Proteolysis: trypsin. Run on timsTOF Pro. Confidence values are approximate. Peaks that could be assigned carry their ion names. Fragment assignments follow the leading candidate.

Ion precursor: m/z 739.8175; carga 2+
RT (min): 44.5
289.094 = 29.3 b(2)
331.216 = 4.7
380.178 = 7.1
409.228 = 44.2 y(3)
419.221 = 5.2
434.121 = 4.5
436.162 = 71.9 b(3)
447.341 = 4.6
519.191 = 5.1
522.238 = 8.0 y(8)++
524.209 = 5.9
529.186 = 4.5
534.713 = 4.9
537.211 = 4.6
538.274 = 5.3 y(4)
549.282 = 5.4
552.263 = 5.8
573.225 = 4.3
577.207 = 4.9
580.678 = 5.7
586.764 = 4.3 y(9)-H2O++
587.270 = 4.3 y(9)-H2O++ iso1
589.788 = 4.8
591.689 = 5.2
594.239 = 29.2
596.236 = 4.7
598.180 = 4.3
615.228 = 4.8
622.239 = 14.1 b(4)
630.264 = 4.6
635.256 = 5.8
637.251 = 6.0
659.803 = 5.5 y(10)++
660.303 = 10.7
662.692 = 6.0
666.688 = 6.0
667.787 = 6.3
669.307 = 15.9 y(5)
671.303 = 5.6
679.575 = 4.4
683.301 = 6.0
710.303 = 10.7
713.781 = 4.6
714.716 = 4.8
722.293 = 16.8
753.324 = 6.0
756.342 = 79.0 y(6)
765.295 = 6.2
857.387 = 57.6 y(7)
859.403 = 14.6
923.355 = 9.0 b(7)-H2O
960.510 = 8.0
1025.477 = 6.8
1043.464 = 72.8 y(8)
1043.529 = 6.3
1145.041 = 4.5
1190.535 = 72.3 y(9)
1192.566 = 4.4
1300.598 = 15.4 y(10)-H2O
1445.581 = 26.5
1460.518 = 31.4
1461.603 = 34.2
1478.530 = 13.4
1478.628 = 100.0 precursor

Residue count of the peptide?
Peptide length = 11 residues.

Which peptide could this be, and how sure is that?
C(+57.02)QFWTSMEPHR (0.99)

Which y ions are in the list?
y3, y4, y5, y6, y7, y8, y9 and y10.

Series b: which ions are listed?
b2, b3 and b4.

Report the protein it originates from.
Plasminogen (LOC113120498, A0A6P6RM09, Carassius auratus), residues 397 to 407 (other genes whose proteins hold it: 6).

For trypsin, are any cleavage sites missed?
No missed cleavages.